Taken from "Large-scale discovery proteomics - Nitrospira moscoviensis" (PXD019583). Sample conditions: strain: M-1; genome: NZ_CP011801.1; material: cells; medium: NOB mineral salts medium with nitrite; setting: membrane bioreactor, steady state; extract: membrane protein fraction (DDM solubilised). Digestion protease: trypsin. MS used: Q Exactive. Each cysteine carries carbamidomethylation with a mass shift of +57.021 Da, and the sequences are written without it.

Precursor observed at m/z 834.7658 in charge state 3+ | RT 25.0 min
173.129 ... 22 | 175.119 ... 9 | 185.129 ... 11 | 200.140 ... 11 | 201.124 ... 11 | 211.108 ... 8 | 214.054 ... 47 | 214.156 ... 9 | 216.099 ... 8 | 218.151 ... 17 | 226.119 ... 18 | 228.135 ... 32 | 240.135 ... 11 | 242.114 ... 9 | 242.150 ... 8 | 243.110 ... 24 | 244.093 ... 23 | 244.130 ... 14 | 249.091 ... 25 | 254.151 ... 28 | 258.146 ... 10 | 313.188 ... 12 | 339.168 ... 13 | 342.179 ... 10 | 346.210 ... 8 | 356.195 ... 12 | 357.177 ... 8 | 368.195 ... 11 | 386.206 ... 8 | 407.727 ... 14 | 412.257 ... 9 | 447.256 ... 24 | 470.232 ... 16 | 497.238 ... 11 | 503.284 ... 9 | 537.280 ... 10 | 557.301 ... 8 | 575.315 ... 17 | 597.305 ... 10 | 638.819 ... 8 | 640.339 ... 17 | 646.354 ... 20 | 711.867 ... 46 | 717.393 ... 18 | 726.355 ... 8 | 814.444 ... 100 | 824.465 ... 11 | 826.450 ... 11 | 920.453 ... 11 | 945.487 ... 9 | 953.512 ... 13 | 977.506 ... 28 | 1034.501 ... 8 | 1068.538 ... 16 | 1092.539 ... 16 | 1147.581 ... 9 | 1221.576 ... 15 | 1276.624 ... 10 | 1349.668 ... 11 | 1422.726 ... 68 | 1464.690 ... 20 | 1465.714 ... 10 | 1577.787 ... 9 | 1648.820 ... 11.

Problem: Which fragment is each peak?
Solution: 218.15 = y2, 346.21 = y3, 447.26 = y4, 575.32 = y5, 646.35 = y6, 717.39 = y7, 814.44 = y8, 407.73 = y8^2, 977.51 = y9, 1092.54 = y10, 1221.58 = y11, 1349.67 = y12, 1464.69 = y13, 1577.79 = y14, 1648.82 = y15, 945.49 = y17^2, 386.21 = b4, 200.14 = y2-H2O, 201.12 = y2-NH3, 557.30 = y5-H2O, 254.15 = b3-H2O, 368.20 = b4-H2O, 497.24 = b5-NH3, 920.45 = b17-NH3^2, 240.14 = PAA internal, 313.19 = QIA internal, 342.18 = NQV internal, 356.20 = LNQ internal, 412.26 = VQIA internal, 597.31 = PAAQTQ internal

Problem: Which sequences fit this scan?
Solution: ASLNQVQIAIDKEDYPAAQTQAK 99%